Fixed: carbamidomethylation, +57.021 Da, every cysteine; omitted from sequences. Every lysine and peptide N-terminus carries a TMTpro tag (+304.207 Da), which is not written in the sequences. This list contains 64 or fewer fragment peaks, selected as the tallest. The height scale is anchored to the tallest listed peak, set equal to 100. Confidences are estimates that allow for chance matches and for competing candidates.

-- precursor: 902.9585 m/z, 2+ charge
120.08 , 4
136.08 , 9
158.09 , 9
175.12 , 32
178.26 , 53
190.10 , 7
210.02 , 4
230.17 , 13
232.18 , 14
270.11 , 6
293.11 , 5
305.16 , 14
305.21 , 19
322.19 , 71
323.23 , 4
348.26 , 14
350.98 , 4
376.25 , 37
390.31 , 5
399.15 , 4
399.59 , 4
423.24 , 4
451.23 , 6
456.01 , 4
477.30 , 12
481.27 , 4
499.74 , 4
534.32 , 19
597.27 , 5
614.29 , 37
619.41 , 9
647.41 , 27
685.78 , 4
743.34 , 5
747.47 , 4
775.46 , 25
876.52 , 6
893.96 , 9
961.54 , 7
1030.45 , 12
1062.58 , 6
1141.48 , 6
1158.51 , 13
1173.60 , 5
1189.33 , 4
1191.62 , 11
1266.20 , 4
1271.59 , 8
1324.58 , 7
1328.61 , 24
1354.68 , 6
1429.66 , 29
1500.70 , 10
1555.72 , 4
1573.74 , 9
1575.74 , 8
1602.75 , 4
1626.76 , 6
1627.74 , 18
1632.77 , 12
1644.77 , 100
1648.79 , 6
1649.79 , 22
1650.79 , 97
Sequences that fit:
1. ATGLQEGTEYEFR, high, 99%
Molecular formula: C73[13C]7H122N18[15N]2O27 | Precursor mass error: +3.4 ppm | Explained intensity: 52% | Bonds covered: 11 of 12 | Protein: Titin (Ttn, A2ASS6) | Order taken from the database: E6-G7
Ion assignments: imm. F (120.08) | imm. Y (136.08) | y1-NH3 (158.09) | y1 (175.12) | int. EY (293.11) | y2-NH3 (305.16) | tag ion (305.21) | y2 (322.19) | a1 (348.26) | b1 (376.25) | y3 (451.23) | b2 (477.30) | b3 (534.32) | y4-NH3 (597.27) | y4 (614.29) | a4 (619.41) | b4 (647.41) | y5 (743.34) | a5 (747.47) | b5 (775.46) | parent-H2O++ (893.96) | b7 (961.54) | y8 (1030.45) | b8 (1062.58) | y9-NH3 (1141.48) | y9 (1158.51) | b9-H2O (1173.60) | b9 (1191.62) | y10 (1271.59) | y11 (1328.61) | b10 (1354.68) | y12 (1429.66)

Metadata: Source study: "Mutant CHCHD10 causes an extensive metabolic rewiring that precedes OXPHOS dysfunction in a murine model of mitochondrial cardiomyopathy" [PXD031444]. Sampled organism(s): Mus musculus. Experimental condition: material: heart. Proteins were proteolysed with trypsin. These are HCD spectra acquired on Orbitrap Fusion Lumos.